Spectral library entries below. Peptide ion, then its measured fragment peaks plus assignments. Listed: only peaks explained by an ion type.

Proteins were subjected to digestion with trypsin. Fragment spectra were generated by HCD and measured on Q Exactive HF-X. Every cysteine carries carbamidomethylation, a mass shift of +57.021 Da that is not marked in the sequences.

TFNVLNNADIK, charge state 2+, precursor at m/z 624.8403
120.083 14 immonium F
129.104 22 y1-H2O+
130.088 6 y1-NH3+
147.115 16 y1+
186.126 16 int. NV-CO
214.121 8 int. NV
221.132 100 a2+
249.127 32 b2+
260.201 11 y2+
262.123 7 int. FN
327.207 3 int. NVL
363.171 25 b3+
375.229 6 y3+
415.161 5 int. NNAD
434.246 5 a4+
446.269 5 y4+
462.241 8 b4+
560.316 7 y5+
674.356 24 y6+
769.432 9 y7-H2O+
787.441 42 y7+
886.509 14 y8+
983.529 5 y9-NH3+
1000.555 36 y9+
Confidence: 0.99

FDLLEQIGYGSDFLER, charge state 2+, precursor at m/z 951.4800
120.083 5 immonium F
175.121 10 y1+
199.183 5 int. LL-CO
215.142 2 int. LE-CO
227.179 5 int. LL
229.122 4 int. DL
235.111 3 a2+
240.101 3 int. EQ-H2O
242.152 2 int. QI
243.137 7 int. LE
258.112 5 int. EQ
263.106 18 b2+
304.166 5 y2+
342.207 6 int. DLL
348.196 5 a3+
353.186 3 int. LEQ-H2O
356.223 3 int. LLE
371.197 10 int. LEQ
376.192 44 b3+
417.255 3 y3+
461.281 7 a4+
471.253 6 int. DLLE
484.283 5 int. LLEQ
489.278 10 b4+
505.236 6 int. DFLE
564.323 16 y4+
590.324 3 a5+
600.311 5 b5-H2O+
618.322 9 b5+
679.352 4 y5+
718.388 2 a6+
728.370 3 b6-H2O+
729.359 3 b6-NH3+
746.382 12 b6+
766.383 6 y6+
823.405 30 y7+
859.468 5 b7+
986.471 18 y8+
1025.485 2 y9-H2O+
1043.493 100 y9+
1156.579 34 y10+
1266.631 2 y11-H2O+
1267.615 6 y11-NH3+
1284.640 22 y11+
1395.680 3 y12-H2O+
1396.666 2 y12-NH3+
1413.683 22 y12+
1526.775 5 y13+
Confidence: 0.99

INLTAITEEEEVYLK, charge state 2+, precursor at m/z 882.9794
129.104 6 y1-H2O+
130.088 4 y1-NH3+
136.078 5 immonium Y
147.115 9 y1+
197.131 5 int. LT-H2O
200.142 12 a2+
211.110 9 b2-NH3+
215.142 9 int. LT
228.137 100 b2+
260.201 8 y2+
268.169 12 int. LTA-H2O
286.181 7 int. LTA
311.175 14 int. NLT-H2O
329.186 7 int. NLT
341.223 21 b3+
400.225 13 int. NLTA
423.266 22 y3+
424.262 15 b4-H2O+
425.248 6 b4-NH3+
442.272 9 b4+
485.315 4 a5+
495.300 12 b5-H2O+
496.288 10 b5-NH3+
513.309 16 b5+
522.338 10 y4+
626.395 4 b6+
651.380 6 y5+
909.470 9 y7+
1038.511 16 y8+
1139.562 53 y9+
1252.646 28 y10+
1323.686 25 y11+
1424.734 23 y12+
1537.829 7 y13+
Confidence: 0.99

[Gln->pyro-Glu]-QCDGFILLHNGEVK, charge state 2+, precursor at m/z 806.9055
120.083 24 immonium F
129.104 25 y1-H2O+
147.115 33 y1+
246.185 29 y2+
272.074 24 b2+
444.125 100 b4+
546.296 24 y5+
563.199 48 a5+
591.195 77 b5+
683.357 62 y6+
704.280 36 b6+
796.443 49 y7+
909.530 74 y8+
1022.618 34 y9+
Confidence: 0.99

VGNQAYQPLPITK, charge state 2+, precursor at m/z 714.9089
101.073 8 immonium Q
129.104 17 a2+
130.088 7 y1-NH3+
136.078 9 immonium Y
147.115 20 y1+
157.099 6 b2+
183.152 7 int. PL-CO
211.147 7 int. PL
243.113 16 int. NQ
248.164 27 y2+
271.144 19 b3+
292.133 7 int. YQ
300.134 11 int. GNQ
312.196 7 int. PIT
314.151 7 int. NQA
363.171 6 int. QAY
371.172 9 int. GNQA
382.180 6 b4-NH3+
399.207 16 b4+
421.286 6 int. PLPI
453.216 13 b5-NH3+
458.304 100 y4+
616.280 7 b6-NH3+
633.308 8 b6+
668.443 88 y6+
744.340 8 b7-NH3+
761.366 9 b7+
778.494 10 y7-H2O+
779.478 31 y7-NH3+
796.500 9 y7+
959.570 48 y8+
1030.608 39 y9+
Confidence: 0.99